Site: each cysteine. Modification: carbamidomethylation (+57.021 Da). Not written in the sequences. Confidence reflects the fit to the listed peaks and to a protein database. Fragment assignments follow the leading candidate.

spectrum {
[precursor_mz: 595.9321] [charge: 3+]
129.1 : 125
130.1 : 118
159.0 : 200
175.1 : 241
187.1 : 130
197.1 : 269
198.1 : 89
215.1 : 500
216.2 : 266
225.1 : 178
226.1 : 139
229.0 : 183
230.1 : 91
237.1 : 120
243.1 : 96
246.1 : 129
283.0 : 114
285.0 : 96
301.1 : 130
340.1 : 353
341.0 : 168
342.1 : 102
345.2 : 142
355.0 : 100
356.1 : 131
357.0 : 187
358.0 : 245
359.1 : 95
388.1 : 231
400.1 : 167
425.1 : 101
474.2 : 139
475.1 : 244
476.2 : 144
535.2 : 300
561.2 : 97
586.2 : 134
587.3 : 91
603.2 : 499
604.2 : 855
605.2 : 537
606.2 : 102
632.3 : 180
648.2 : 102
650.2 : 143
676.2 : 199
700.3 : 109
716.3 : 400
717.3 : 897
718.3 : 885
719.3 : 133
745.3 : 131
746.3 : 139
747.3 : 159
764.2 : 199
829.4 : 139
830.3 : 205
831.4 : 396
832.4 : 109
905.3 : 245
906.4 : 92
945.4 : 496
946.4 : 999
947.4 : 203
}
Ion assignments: 535.2: y5, 175.1: y1, 388.1: y4, 676.2: b5, 764.2: y7, 229.0: y2-NH3, 632.3: y6-H2O, 400.1: b3, 747.3: y7-NH3, 650.2: y6, 246.1: y2, 237.1: b2, 648.2: a5
Top candidate: VHYFEWCNDFAAAR (high, 90%)
Monoisotopic mass: 1784.7729 Da | Bonds covered: 9 of 13 | Protein's organism: Trichodesmium erythraeum | Stretches of unproven order: V1-H2, F4-E5, W6-C7

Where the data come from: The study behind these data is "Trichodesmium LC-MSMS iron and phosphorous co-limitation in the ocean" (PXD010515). Sample species: Trichodesmium erythraeum IMS101. The sample: strain: IMS101. The peptides come from proteins digested with trypsin. The peptides were measured on Orbitrap Fusion. Low-resolution MS/MS; allow 0.5 m/z on fragment masses.